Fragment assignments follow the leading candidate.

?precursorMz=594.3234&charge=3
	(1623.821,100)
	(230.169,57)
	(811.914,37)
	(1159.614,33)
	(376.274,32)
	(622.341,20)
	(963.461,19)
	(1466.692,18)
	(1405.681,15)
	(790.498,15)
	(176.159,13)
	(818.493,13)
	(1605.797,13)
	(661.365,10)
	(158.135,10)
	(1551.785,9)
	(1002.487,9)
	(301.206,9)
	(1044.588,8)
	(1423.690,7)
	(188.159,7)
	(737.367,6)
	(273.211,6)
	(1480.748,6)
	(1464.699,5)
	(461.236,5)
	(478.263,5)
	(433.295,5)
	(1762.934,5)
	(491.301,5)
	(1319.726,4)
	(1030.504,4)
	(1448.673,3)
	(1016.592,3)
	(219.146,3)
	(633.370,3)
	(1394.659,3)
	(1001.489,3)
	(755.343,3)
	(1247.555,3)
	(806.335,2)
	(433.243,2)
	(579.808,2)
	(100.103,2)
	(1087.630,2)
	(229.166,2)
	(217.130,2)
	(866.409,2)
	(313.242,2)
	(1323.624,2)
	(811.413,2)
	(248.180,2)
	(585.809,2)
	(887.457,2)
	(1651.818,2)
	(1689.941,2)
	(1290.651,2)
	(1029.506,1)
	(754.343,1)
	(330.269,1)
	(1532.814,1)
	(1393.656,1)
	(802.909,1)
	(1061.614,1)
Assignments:
376.274  y1+
491.301  y2+
622.341  y3+
737.367  y4+
866.409  y5+
963.461  y6+
1480.748  y8+
301.206  b1+
461.236  b2+
818.493  b3+
1044.588  b5+
1159.614  b6+
1290.651  b7+
1405.681  b8+
273.211  a1+
433.243  a2+
790.498  a3+
1016.592  a5+
230.169  intact tag
First choice: (tmt)-AC(cam)K(tmt)PEN(deam)MDK(tmt)
Estimated confidence: secure
Mods: a TMT 6/10/11-plex tag on the N-terminus, carbamidomethylation on C2, a TMT 6/10/11-plex tag on K3, deamidation on N6 and a TMT 6/10/11-plex tag on K9
Elemental formula: C67[13C]12H132N15[15N]3O23S2
Theoretical neutral mass: 1779.9468 Da
Precursor error: +0.9 ppm
Bonds covered: 8 of 8
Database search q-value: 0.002
From protein: Kazal-like domain-containing protein (NEMVEDRAFT_v1g113651, A7SCV8)
Protein's organism: Nematostella vectensis
Measured neutral mass: 1779.948 Da

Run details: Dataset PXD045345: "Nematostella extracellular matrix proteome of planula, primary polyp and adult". Origin (species): Nematostella vectensis. Proteins were proteolysed with trypsin. The spectra were recorded on Q Exactive.